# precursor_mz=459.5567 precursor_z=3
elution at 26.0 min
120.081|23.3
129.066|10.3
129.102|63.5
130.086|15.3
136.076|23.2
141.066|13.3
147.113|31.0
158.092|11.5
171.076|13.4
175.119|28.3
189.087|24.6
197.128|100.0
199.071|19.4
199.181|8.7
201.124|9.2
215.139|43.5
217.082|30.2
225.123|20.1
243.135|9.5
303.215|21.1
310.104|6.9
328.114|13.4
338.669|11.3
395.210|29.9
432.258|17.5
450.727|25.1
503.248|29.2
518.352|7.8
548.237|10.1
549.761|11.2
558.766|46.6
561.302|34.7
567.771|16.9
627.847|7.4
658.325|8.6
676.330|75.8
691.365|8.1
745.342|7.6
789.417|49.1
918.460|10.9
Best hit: ELESELDEERK
Probability correct: 99%
Modifications: none; Formula: C56H93N15O25; Calculated mass: 1375.6467 Da; Intensity explained: 67%; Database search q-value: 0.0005; Order taken from the database: E1-L2
Peaks accounted for:
y1-H2O 129.102
y1-NH3 130.086
y1 147.113
int. ES-CO 189.087
int. ES-H2O 199.071
a2 215.139
int. ES 217.082
b2-H2O 225.123
b2 243.135
y2 303.215
y5²⁺ 338.669
y6²⁺ 395.210
y3 432.258
y7-H2O²⁺ 450.727
y8²⁺ 503.248
y9-H2O²⁺ 558.766
y4 561.302
y9²⁺ 567.771
y5-H2O 658.325
y5 676.330
y6 789.417
y7 918.460

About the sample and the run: Enzyme: trypsin. Spectrometer: Orbitrap Fusion Lumos.